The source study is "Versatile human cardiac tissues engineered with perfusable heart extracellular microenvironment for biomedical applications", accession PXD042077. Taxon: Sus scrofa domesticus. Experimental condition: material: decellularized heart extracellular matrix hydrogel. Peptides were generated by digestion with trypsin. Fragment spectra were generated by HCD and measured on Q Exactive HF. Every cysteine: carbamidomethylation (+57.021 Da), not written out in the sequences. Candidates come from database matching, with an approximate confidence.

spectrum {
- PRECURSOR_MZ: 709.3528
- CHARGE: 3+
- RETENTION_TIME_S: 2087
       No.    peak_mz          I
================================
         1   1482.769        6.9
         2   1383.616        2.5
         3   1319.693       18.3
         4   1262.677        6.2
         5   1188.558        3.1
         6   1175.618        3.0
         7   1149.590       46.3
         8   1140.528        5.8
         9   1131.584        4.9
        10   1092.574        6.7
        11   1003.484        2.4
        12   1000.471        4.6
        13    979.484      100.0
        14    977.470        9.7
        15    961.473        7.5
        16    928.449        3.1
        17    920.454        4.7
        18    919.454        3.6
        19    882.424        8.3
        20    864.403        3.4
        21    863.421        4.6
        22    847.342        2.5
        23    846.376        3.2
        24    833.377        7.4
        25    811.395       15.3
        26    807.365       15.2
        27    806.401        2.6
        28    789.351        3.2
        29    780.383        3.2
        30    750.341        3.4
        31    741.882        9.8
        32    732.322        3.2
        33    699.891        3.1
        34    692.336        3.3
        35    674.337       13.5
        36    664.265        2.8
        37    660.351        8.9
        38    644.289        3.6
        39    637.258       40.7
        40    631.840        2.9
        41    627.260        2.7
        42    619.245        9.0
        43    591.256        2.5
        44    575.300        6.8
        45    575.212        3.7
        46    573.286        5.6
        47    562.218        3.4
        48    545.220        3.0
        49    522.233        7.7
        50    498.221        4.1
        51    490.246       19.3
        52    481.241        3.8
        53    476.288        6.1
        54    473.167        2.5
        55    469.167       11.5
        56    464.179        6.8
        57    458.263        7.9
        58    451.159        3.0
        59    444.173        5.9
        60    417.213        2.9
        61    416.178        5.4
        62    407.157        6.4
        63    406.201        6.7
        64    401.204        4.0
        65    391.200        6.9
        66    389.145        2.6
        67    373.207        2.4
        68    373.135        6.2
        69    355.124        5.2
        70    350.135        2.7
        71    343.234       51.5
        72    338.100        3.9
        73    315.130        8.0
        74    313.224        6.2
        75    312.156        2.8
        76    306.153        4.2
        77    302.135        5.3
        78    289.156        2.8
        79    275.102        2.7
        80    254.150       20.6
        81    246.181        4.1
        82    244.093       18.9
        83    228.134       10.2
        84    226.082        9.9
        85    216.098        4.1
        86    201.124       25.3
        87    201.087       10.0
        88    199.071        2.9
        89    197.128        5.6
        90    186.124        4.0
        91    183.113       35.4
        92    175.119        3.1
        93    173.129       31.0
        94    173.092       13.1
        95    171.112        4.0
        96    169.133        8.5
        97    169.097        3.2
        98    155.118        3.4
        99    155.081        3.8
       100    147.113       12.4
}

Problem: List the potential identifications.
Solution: VTAENEYGIGLPAHTDDPVK - 0.99

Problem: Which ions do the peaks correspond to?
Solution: 147.113 y1 | 155.081 int TA-H2O | 169.097 int PA | 169.133 int PV-CO | 171.112 int GI | 173.092 int TA | 173.129 a2 | 183.113 b2-H2O | 197.128 int PV | 201.087 int AE | 201.124 b2 | 216.098 int EN-CO | 226.082 int EN-H2O | 228.134 int GIG | 244.093 int EN | 246.181 y2 | 254.150 b3-H2O | 302.135 int TAE | 306.153 int PAH | 312.156 int DPV | 315.130 int AEN | 343.234 y3 | 350.135 int EYG | 355.124 int ENE-H2O | 373.135 int ENE | 373.207 a4 | 389.145 int NEY-H2O | 391.200 int YGIG | 401.204 b4 | 406.201 y7(2+) | 407.157 int NEY | 416.178 int TAEN | 444.173 int AENE | 458.263 y4 | 464.179 int NEYG | 469.167 int HTDD | 481.241 y9-H2O(2+) | 490.246 y9(2+) | 498.221 b5-NH3 | 522.233 int PAHTD | 573.286 y5 | 575.300 y11(2+) | 627.260 b6-NH3 | 631.840 y12(2+) | 637.258 int PAHTDD | 644.289 b6 | 660.351 y13(2+) | 674.337 y6 | 741.882 y14(2+) | 806.401 y15(2+) | 811.395 y7 | 847.342 b8-NH3 | 863.421 y16(2+) | 882.424 y8 | 961.473 y9-H2O | 979.484 y9 | 1092.574 y10 | 1131.584 y11-H2O | 1149.590 y11 | 1262.677 y12 | 1319.693 y13 | 1482.769 y14

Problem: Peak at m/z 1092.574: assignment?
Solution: For m/z 1092.574, the assignment is y10: the last 10 residues (LPAHTDDPVK), charge 1+.

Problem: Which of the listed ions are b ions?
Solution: b2, b4 and b6.